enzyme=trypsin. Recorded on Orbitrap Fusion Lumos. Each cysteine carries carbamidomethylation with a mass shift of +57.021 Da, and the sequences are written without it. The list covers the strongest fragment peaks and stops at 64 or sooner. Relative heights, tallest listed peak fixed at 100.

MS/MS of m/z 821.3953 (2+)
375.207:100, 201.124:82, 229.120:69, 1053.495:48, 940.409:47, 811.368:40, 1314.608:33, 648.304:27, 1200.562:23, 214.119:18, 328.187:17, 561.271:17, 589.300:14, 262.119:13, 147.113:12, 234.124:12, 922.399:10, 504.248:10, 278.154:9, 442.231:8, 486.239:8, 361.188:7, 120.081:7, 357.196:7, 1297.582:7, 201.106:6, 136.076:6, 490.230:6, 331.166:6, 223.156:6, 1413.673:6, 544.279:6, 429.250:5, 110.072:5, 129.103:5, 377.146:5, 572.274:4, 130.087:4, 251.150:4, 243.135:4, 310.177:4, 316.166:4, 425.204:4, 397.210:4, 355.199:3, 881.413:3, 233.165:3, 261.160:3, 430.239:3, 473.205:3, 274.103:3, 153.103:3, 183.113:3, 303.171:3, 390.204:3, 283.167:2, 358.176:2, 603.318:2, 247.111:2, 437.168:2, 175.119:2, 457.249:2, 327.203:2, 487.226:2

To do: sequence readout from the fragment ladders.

Precursor m/z 821.3953, charge 2+, neutral mass 1640.776 Da.

y series, C-terminal end first, starting from the mass of water plus a proton (19.018):
y1 147.113: +128.095 = K
y2 278.154: +131.041 = M
y3 375.207: +97.053 = P
y4 504.248: +129.041 = E
y5 561.271: +57.023 = G
y6 648.304: +87.033 = S
y7 811.368: +163.064 = Y
y8 940.409: +129.041 = E
y9 1053.495: +113.086 = L/I
y10 1200.562: +147.067 = F
y11 1314.608: +114.046 = N
y12 1413.673: +99.065 = V
From: last y ion; to: whole peptide (MH+); difference: 228.11 = maybe D + L/I, or E + V, or M + P; order not shown

In the b series, reading runs from the N-terminus and begins at a proton (1.007):
b2 229.120: +228.113 = maybe D + L/I, or E + V, or M + P; order not shown
b3 328.187: +99.067 = V
b4 442.231: +114.044 = N
b5 589.300: +147.069 = F

Sequence with mass gaps: <228.113>VNFLEYSGEPMK. Leu and Ile weigh the same, so both are written L.

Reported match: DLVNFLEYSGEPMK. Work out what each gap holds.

DL weighs 228.111, for the gap of 228.113.
Peptide mass: 1640.776 Da (calculated).

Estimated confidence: 99%
Fragment ions: 147.113 [y1], 278.154 [y2], 375.207 [y3], 504.248 [y4], 561.271 [y5], 648.304 [y6], 811.368 [y7], 940.409 [y8], 1053.495 [y9], 1200.562 [y10], 1314.608 [y11], 1413.673 [y12], 229.120 [b2], 328.187 [b3], 442.231 [b4], 589.300 [b5], 129.103 [y1-H2O], 130.087 [y1-NH3], 357.196 [y3-H2O], 358.176 [y3-NH3], 486.239 [y4-H2O], 487.226 [y4-NH3], 922.399 [y8-H2O], 1297.582 [y11-NH3], 310.177 [b3-H2O], 425.204 [b4-NH3], 572.274 [b5-NH3], 201.124 [a2], 214.119 [int. VN], 233.165 [int. FL-CO], 234.124 [int. NF-CO], 243.135 [int. LE], 261.160 [int. FL], 262.119 [int. NF], 274.103 [int. SGE], 327.203 [int. LVN], 361.188 [int. VNF], 390.204 [int. FLE], 437.168 [int. EYSG], 120.081 [imm(F)], 136.076 [imm(Y)]